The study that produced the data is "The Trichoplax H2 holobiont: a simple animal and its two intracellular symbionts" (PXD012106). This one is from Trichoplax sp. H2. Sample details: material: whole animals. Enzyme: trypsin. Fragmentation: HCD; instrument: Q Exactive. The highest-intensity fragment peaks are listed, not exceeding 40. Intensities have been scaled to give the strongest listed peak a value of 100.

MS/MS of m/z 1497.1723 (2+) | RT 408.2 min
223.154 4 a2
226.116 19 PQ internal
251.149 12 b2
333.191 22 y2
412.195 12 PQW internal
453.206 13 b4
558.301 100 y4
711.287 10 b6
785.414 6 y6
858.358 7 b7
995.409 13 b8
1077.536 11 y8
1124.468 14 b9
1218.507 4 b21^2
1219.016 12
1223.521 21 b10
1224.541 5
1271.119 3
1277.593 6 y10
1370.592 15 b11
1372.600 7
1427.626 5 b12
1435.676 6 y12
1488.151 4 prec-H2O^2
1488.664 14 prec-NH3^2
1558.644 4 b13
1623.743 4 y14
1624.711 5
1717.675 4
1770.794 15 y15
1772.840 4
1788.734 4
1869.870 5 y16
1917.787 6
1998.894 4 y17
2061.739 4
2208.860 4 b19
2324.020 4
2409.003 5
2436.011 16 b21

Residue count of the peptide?
Length: 25 residues.

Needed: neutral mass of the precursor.
With 1.00728 as the proton mass, (m/z − 1.00728) × 2 = 2992.330 Da.

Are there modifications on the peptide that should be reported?
No modification to report.

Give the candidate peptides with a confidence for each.
HLSDEEFHEVFGMSAAEYENLPQWK
Assignment confidence: 99%
Alternatives: none

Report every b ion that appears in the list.
b2, b4, b6, b7, b8, b9, b10, b11, b12, b13, b19 and b21.

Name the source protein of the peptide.
HP domain-containing protein (TRIADDRAFT_54421, B3RRZ6, Trichoplax adhaerens), residues 799 to 823.

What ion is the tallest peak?
The peak at m/z 558.301 is y4: the last 4 residues (PQWK), charge 1+.